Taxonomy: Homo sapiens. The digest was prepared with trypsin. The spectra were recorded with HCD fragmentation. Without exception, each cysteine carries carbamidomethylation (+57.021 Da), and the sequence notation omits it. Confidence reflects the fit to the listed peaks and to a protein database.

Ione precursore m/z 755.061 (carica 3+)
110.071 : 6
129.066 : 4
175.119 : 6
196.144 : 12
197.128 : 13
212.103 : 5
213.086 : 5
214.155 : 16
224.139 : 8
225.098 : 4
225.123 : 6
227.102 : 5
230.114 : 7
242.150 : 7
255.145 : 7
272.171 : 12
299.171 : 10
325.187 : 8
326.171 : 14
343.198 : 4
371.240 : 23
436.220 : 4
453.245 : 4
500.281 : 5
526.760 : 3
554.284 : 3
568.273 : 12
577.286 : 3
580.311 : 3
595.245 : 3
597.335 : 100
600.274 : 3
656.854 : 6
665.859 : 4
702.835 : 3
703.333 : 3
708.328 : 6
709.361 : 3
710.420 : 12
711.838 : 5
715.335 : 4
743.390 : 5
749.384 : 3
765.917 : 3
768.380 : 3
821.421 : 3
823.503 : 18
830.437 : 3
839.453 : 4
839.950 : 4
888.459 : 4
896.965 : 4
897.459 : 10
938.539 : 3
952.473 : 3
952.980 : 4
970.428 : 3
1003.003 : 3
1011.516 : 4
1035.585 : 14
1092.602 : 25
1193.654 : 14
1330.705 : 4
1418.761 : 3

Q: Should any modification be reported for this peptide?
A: Yes, report deamidation on N5.

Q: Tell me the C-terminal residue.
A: Arginine, symbol R.

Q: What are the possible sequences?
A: QLTQN[+0.9840]FLSHTGPDLIPEVPR
Probability correct: 0.99

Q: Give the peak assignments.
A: 597.34 -> y5, 1092.60 -> y10, 371.24 -> y3, 823.50 -> y7, 214.16 -> a2, 1035.59 -> y9, 1193.65 -> y11, 326.17 -> b3-NH3, 197.13 -> VP internal, 710.42 -> y6, 272.17 -> y2, 568.27 -> b5-H2O, 299.17 -> y5++, 224.14 -> b2-H2O, 325.19 -> b3-H2O, 255.15 -> y2-NH3, 230.11 -> TQ internal, 242.15 -> b2, 225.12 -> b2-NH3, 110.07 -> imm H, 656.85 -> y12-H2O++, 175.12 -> y1, 500.28 -> y4, 711.84 -> b13-H2O++, 212.10 -> TQ-H2O internal, 227.10 -> PE internal, 213.09 -> PD internal, 839.95 -> y15++ 13C, 1011.52 -> y18++, 343.20 -> b3, 225.10 -> SH internal, 665.86 -> y12++, 453.25 -> b4-H2O, 952.98 -> y17-NH3++ 13C, 839.45 -> y15++, 715.34 -> b6-H2O, 896.97 -> y16++, 888.46 -> y16-NH3++, 1330.71 -> y12, 1003.00 -> y18-NH3++, 749.38 -> precursor-NH3+++, 938.54 -> y8, 765.92 -> y14++, 526.76 -> b9-H2O++, 830.44 -> y15-H2O++, 952.47 -> y17-NH3++, 580.31 -> y5-NH3, 768.38 -> b14-H2O++, 577.29 -> b10-H2O++

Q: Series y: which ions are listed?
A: y1, y2, y3, y4, y5, y6, y7, y8, y9, y10, y11, y12, y14, y15, y16 and y18.

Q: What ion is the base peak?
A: Ion y5 is the peak at m/z 597.335: the last 5 residues (PEVPR), charge 1+.

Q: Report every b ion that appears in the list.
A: b2 and b3.

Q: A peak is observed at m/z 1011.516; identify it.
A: m/z 1011.516 = y18++; the last 18 residues (TQNFLSHTGPDLIPEVPR), charge 2+.